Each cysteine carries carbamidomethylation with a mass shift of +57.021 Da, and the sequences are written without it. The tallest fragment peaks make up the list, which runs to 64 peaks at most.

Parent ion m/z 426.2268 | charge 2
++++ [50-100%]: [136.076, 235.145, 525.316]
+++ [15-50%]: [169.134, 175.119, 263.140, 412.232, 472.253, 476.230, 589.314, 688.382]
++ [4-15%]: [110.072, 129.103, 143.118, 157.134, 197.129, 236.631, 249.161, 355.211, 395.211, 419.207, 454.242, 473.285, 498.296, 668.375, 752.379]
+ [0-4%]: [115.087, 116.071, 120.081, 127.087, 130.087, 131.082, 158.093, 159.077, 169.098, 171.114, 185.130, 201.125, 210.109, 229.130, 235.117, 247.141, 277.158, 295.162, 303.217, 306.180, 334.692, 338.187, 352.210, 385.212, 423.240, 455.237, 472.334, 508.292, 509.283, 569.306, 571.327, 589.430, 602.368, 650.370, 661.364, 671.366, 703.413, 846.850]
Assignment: VYLGPM(+15.99)R
ID confidence: 99%
Protein: Inter-alpha-trypsin inhibitor heavy chain H4 (ITIH4, Q3T052) | Protein positions: 619-625 | Precursor neutral mass: 850.439 Da
Peak assignments:
m/z 136.076: immonium Y
m/z 235.145: a2
m/z 525.316: y5-CH4SO
m/z 589.314: y5
m/z 412.232: y4-CH4SO
m/z 476.230: y4
m/z 688.382: y6-CH4SO
m/z 263.140: b2
m/z 175.119: y1
m/z 752.379: y6
m/z 143.118: internal LG-CO
m/z 249.161: internal YL-CO
m/z 419.207: y3
m/z 355.211: y3-CH4SO
m/z 171.114: internal LG
m/z 295.162: y5++
m/z 158.093: y1-NH3
m/z 277.158: internal YL

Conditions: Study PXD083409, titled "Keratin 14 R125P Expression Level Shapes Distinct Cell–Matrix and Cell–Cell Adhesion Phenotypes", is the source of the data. Origin (species): Homo sapiens. The sample: material: integrin adhesion complexes from keratinocytes; time: 72 h culture; extract: DTBP-crosslinked integrin adhesion complex isolation, in-gel trypsin digestion. Proteolysis was carried out with trypsin. The mass spectrometer used for acquisition was Q Exactive HF.